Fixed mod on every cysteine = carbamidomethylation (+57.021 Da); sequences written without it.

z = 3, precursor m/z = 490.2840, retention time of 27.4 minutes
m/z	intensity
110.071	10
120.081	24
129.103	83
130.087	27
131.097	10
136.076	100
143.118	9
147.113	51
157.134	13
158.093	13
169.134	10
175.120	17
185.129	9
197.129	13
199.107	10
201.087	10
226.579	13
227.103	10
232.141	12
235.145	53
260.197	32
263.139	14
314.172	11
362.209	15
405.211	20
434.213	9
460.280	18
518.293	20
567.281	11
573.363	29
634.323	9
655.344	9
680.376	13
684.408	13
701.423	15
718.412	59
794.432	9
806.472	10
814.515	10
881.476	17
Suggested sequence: PEKTAQLQLAEIK - 0.99
PTMs: none; Elemental formula: C65H113N17O21; Precursor error: +0.3 ppm; Share of listed intensity explained: 36%; Bond coverage: 7 of 12; Neutral mass: 1467.830 Da; Order not shown by the fragments: P1-E2, K3-Q6, A10-E11
Peak labels: 129.103 [y(1)-H2O], 130.087 [y(1)-NH3], 147.113 [y(1)], 199.107 [a(2)], 227.103 [b(2)], 260.197 [y(2)], 314.172 [internal-LAE], 460.280 [y(4)], 573.363 [y(5)], 655.344 [b(6)], 701.423 [y(6)], 814.515 [y(7)]

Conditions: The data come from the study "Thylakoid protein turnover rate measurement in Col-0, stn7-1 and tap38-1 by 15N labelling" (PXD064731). Organism(s): Arabidopsis thaliana. Thylakoid proteins reduced (TCEP), alkylated (iodoacetamide), trypsin in-solution digest, C18 desalting; nano-LC (Ultimate 3000, PepMap C18) on Orbitrap Exploris 240 with a long acetonitrile gradient; 15N metabolic labelling for turnover. Sample details: strain: Col-0; genotype: wild type; treatment: 15N metabolic labelling. Proteins were digested with trypsin. The mass spectrometer used was Orbitrap Exploris 240, with HCD as the fragmentation method.